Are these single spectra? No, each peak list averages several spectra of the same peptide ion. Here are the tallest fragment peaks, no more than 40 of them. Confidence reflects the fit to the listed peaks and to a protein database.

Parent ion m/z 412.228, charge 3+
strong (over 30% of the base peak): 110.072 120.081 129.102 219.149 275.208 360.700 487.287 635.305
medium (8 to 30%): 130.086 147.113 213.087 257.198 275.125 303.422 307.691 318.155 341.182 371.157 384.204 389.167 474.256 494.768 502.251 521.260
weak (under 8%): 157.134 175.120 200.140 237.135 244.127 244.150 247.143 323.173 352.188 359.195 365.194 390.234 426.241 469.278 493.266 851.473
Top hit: FVHHNIPDKK
Estimated confidence: 99%
Matched intensity: 82% | Cleavages seen: 8 of 9 | Protein: Formate dehydrogenase, nitrate-inducible, cytochrome b556(Fdn) subunit (fdnI, P0AEK7) | Species: Escherichia coli | Stretches of unproven order: F1-V2
Ion assignments: {"immonium H": 110.072, "immonium F": 120.081, "y1-H2O": 129.102, "y1-NH3": 130.086, "y1": 147.113, "int(PD)": 213.087, "a2": 219.149, "int(VH)": 237.135, "int(DK)": 244.127, "y4++": 244.150, "b2": 247.143, "y2-H2O": 257.198, "int(HH)": 275.125, "y2": 275.208, "b5++": 318.155, "int(PDK)": 341.182, "int(HNI)": 365.194, "b3": 384.204, "int(HHN)": 389.167, "y3": 390.234, "y7++": 426.241, "y4-H2O": 469.278, "y4": 487.287, "a4": 493.266, "y8++": 494.768, "int(HHNI)": 502.251, "b4": 521.260, "b5": 635.305, "y7": 851.473}

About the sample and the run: The sample was taken from Escherichia coli. Fragmentation mode: HCD.